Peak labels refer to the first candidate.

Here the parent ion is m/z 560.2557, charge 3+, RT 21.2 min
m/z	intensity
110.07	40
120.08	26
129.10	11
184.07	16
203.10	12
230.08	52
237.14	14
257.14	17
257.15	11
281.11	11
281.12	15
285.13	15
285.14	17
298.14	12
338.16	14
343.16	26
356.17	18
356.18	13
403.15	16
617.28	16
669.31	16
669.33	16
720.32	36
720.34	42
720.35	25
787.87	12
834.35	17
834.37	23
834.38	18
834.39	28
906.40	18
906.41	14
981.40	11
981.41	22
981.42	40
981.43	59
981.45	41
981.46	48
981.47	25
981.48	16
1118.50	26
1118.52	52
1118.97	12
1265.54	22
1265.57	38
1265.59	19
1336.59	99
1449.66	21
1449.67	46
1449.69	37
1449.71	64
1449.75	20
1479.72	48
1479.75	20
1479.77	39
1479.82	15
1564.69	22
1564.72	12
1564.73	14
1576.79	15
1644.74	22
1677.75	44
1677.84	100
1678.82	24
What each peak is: 720.34: y6+, 834.38: y7+, 981.45: y8+, 1118.50: y9+, 1265.57: y10+, 1336.59: y11+, 1449.69: y12+, 1564.72: y13+, 230.08: b2+, 343.16: b3+, 110.07: immonium H, 120.08: immonium F
Suggested sequence: NDIAFHFNPRFEDG (prob. 99%)
Theoretical neutral mass: 1677.7536 Da
Mass error: -4.9 ppm
Intensity explained: 26%
Bonds covered: 8 of 13
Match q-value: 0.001
Order not fixed by the main ion series: P9-G14

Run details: The sample is from Homo sapiens. Sample details: run type: fraction series; strain: IHW09072; material: HLA-homozygous B lymphoblastoid cells; medium: RPMI with 15% fetal bovine serum and sodium pyruvate; extract: HLA-DQ-bound peptides (SPVL3 antibody affinity eluate); fraction: RP-HPLC fraction 23. Data were acquired on peptides that had not been treated with a protease. Analysis was carried out on TripleTOF 5600.